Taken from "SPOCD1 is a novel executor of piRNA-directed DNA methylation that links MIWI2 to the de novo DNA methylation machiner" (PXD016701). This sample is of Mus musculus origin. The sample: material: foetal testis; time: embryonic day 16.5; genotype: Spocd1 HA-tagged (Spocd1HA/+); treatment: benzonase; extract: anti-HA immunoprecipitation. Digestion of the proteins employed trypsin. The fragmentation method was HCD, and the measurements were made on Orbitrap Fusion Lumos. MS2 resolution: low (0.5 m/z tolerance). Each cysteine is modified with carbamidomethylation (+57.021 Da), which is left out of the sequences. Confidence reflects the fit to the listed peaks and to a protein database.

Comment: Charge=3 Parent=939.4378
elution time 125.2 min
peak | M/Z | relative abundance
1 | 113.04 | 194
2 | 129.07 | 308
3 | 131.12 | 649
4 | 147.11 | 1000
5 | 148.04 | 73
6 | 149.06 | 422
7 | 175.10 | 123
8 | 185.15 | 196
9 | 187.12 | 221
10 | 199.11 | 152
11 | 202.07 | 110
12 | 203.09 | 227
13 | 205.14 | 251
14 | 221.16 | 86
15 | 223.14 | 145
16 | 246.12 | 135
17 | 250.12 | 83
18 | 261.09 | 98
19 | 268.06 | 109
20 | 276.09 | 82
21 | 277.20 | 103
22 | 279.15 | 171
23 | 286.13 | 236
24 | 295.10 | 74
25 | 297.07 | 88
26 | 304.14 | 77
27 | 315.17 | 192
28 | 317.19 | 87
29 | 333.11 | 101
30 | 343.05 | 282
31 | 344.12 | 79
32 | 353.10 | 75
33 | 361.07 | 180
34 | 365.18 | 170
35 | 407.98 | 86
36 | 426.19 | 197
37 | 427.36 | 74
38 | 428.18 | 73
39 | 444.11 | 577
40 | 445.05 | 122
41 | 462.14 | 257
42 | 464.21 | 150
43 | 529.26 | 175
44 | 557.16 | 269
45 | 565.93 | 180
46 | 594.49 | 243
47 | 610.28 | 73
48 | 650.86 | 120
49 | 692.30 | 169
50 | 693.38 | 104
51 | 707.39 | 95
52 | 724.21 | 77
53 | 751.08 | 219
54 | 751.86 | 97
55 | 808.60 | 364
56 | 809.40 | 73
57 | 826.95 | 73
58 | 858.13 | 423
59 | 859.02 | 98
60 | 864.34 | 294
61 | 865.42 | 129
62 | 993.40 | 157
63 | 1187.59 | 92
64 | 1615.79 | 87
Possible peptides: {"(+42.01)-SSSGTLSNYYVDSLIGHEGDEVFAAR": 0.99}
Modifications: acetylation on the N-terminus
Precursor error: -0.7 ppm
Intensity explained: 46%
Backbone bonds with an ion: 17 of 25
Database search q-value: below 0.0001
Precursor neutral mass: 2815.292 Da
Peak assignments:
| m/z | ion |
|---|---|
| 175.10 | y1+ |
| 199.11 | b2-H2O+ |
| 246.12 | y2+ |
| 276.09 | a3+ |
| 286.13 | b3-H2O+ |
| 304.14 | b3+ |
| 317.19 | y3+ |
| 333.11 | a4+ |
| 343.05 | b4-H2O+ |
| 361.07 | b4+ |
| 444.11 | b5-H2O+ |
| 445.05 | b5-H2O+ isotope |
| 462.14 | b5+ |
| 464.21 | y4+ |
| 557.16 | b6-H2O+ |
| 565.93 | y10++ |
| 594.49 | y11++ |
| 650.86 | y12++ |
| 692.30 | y6+ |
| 707.39 | y13++ |
| 751.08 | y14++ |
| 808.60 | y15++ |
| 858.13 | y16++ |
| 864.34 | y8+ |
| 865.42 | y8+ isotope |
| 993.40 | y9+ |
| 1187.59 | y11+ |
| 1615.79 | y15+ |